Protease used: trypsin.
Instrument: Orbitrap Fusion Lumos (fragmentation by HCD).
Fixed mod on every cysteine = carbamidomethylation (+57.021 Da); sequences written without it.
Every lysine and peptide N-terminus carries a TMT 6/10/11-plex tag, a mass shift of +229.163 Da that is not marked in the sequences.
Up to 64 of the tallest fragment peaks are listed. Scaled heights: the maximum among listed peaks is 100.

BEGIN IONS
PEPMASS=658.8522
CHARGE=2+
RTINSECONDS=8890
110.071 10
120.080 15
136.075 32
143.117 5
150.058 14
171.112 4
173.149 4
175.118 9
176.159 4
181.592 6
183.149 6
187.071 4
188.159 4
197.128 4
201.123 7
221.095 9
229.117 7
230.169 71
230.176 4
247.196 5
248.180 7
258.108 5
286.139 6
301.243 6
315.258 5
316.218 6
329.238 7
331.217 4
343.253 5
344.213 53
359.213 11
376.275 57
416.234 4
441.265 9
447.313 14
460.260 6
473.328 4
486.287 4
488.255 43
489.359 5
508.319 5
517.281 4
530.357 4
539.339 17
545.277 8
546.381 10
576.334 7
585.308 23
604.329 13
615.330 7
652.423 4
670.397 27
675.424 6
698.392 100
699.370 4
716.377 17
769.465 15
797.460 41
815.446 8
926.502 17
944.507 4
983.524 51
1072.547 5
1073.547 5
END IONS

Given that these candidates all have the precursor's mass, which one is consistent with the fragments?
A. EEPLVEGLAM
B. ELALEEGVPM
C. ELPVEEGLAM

A, namely EEPLVEGLAM. Matched b and y ions by option: 9 for A, 2 for B and 6 for C.

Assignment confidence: almost certain, 99%
Labelled peaks:
  150.06 y1
  221.10 y2
  230.17 intact tag
  286.14 int(VEG)
  331.22 a1
  359.21 b1
  460.26 a2
  488.26 b2
  585.31 b3
  670.40 a4
  698.39 b4
  769.47 a5
  797.46 b5
  926.50 b6
  983.52 b7